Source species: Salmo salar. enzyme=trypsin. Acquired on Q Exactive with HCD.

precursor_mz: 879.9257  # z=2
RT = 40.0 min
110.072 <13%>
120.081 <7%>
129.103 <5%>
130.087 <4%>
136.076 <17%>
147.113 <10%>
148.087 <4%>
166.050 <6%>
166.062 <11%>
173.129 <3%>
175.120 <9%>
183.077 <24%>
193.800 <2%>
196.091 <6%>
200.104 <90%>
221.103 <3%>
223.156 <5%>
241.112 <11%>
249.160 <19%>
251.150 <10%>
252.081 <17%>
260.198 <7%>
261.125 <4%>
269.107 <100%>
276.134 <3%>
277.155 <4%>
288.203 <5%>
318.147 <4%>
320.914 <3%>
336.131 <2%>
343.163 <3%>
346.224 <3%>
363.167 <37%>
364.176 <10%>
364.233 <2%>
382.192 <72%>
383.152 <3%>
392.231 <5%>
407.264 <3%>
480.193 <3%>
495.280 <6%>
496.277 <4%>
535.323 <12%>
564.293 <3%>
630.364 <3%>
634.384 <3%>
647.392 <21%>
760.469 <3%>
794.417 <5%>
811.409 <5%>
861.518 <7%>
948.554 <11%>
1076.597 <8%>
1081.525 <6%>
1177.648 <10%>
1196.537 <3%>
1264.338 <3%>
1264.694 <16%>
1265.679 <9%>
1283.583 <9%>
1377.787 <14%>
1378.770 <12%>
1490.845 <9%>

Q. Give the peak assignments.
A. 147.113 y1; 260.198 y2; 407.264 y3; 535.323 y5; 634.384 y6; 794.417 y7; 1081.525 y10; 1283.583 y12; 200.104 b2; 363.167 b3; 129.103 y1-H2O; 130.087 y1-NH3; 183.077 b2-NH3; 276.134 GAF internal; 120.081 F immonium; 136.076 Y immonium

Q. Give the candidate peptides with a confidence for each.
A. AQYISDGTEC(+57.02)VGAFLK
Chance of being right: 0.99
Another precursor seems to contribute: MHLLSTQSTIPYVLR (2+, m/z 879.98): 175.120 y1; 269.107 b2; 288.203 y2; 382.192 b3; 760.469 y6; 811.409 b7; 861.518 y7; 948.554 y8; 1177.648 y10; 1264.694 y11; 1490.845 y13